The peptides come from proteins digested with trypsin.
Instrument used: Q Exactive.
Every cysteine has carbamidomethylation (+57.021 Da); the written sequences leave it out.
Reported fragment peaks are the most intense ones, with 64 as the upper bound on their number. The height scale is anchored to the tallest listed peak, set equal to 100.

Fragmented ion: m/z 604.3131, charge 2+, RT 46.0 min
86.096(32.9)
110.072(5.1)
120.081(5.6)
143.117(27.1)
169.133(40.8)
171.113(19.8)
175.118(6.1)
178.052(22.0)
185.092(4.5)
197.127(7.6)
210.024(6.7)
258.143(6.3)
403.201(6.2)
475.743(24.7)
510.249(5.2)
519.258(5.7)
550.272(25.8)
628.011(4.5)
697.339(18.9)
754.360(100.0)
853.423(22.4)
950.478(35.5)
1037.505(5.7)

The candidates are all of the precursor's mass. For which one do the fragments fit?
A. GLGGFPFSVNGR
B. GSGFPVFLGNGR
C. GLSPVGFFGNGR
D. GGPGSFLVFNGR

Answer: C, GLSPVGFFGNGR.

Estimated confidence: almost certain
Fragment assignments: 175.12 y1 | 403.20 y4 | 550.27 y5 | 697.34 y6 | 754.36 y7 | 853.42 y8 | 950.48 y9 | 475.74 y9++ | 1037.51 y10 | 519.26 y10++ | 171.11 b2 | 258.14 b3 | 510.25 y10-H2O++ | 143.12 a2 | 169.13 internal PV-CO | 185.09 internal SP | 197.13 internal PV | 86.10 immonium L/I | 120.08 immonium F